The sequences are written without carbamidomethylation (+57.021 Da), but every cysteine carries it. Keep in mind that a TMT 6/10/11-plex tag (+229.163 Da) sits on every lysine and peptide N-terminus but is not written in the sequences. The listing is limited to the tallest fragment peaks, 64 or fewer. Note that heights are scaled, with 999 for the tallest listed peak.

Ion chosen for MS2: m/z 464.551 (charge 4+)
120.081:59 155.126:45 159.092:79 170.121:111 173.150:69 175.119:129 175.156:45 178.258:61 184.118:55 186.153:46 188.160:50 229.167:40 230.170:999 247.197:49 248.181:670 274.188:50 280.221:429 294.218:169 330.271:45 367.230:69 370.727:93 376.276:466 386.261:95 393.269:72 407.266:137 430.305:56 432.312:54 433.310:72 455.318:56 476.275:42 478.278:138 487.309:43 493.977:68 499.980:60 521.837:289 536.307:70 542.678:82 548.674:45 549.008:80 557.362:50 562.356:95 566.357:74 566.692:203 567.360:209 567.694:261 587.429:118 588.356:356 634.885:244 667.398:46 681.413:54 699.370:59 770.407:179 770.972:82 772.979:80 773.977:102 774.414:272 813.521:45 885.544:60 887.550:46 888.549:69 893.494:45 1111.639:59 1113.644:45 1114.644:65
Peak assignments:
y1 +K	376.276
y3 +PD	588.356
y5++ +PK	521.837
y7++ +PE	634.885
b1 +K	587.429
b1++	294.218
b3 +PE	813.521
b3++	407.266
b7+++	493.977
internal PKPD	667.398
internal PEPK	681.413
internal PEPKPD	893.494
cleaved tag	230.170
Proposed sequence: KPEPKPDK
Reliability: 0.95
Alternative assignments: nothing close
Modifications: only the fixed ones | Formula: C74[13C]16H151N15[15N]4O21 | Monoisotopic mass: 1854.1750 Da | Explained intensity: 37% | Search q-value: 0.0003 | Observed mass: 1854.175 Da | Order taken from the database: P2-E3, P4-K5, P6-D7

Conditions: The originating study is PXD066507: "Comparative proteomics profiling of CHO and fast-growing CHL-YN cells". Organism(s): Cricetulus griseus. Recorded for this sample: tmt channels: CHO-K1-IgG cells, CHL-YN-IgG cells, lung tissue (triplicates); fraction: 12. Protein cleavage by trypsin. Acquisition: HCD on Orbitrap Fusion Lumos.